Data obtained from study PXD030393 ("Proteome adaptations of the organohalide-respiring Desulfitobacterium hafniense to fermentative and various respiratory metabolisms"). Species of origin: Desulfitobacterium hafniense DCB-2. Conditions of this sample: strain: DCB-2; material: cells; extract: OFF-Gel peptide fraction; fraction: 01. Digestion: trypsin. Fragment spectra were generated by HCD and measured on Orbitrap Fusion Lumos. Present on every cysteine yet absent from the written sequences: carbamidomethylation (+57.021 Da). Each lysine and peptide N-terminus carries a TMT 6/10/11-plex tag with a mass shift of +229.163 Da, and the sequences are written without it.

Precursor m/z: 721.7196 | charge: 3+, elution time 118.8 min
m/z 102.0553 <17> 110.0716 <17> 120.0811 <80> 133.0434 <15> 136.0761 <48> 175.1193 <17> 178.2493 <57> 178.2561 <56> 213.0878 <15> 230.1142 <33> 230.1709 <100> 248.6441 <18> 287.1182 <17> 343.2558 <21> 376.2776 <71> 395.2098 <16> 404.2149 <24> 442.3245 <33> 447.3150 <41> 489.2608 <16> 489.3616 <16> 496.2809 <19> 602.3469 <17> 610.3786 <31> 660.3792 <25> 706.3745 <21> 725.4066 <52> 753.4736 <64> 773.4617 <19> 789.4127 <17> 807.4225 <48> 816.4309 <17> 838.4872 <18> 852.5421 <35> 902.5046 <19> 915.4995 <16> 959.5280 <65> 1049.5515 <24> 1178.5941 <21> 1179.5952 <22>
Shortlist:
#1 SQFNTIEEFIDYAK - 0.99
Modified residues: only the fixed ones
Calculated monoisotopic mass: 2162.1301 Da
Precursor error: +3.2 ppm
Bond coverage: 9 of 13
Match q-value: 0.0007
Source protein: Uncharacterized protein (Dhaf_2078, B8FRX7)
Protein's organism: Desulfitobacterium hafniense
Peak labels:
m/z 102.0553 <17>(imm(E)) 110.0716 <17>(n/a) 120.0811 <80>(imm(F)) 133.0434 <15>(n/a) 136.0761 <48>(imm(Y)) 175.1193 <17>(n/a) 178.2493 <57>(n/a) 178.2561 <56>(n/a) 213.0878 <15>(n/a) 230.1142 <33>(n/a) 230.1709 <100>(intact tag) 248.6441 <18>(n/a) 287.1182 <17>(n/a) 343.2558 <21>(n/a) 376.2776 <71>(y1) 395.2098 <16>(n/a) 404.2149 <24>(n/a) 442.3245 <33>(n/a) 447.3150 <41>(y2) 489.2608 <16>(n/a) 489.3616 <16>(n/a) 496.2809 <19>(n/a) 602.3469 <17>(n/a) 610.3786 <31>(y3) 660.3792 <25>(n/a) 706.3745 <21>(b4) 725.4066 <52>(y4) 753.4736 <64>(n/a) 773.4617 <19>(n/a) 789.4127 <17>(b5-H2O) 807.4225 <48>(b5) 816.4309 <17>(n/a) 838.4872 <18>(y5) 852.5421 <35>(n/a) 902.5046 <19>(b6-H2O) 915.4995 <16>(n/a) 959.5280 <65>(n/a) 1049.5515 <24>(b7) 1178.5941 <21>(b8) 1179.5952 <22>(b8 isotope)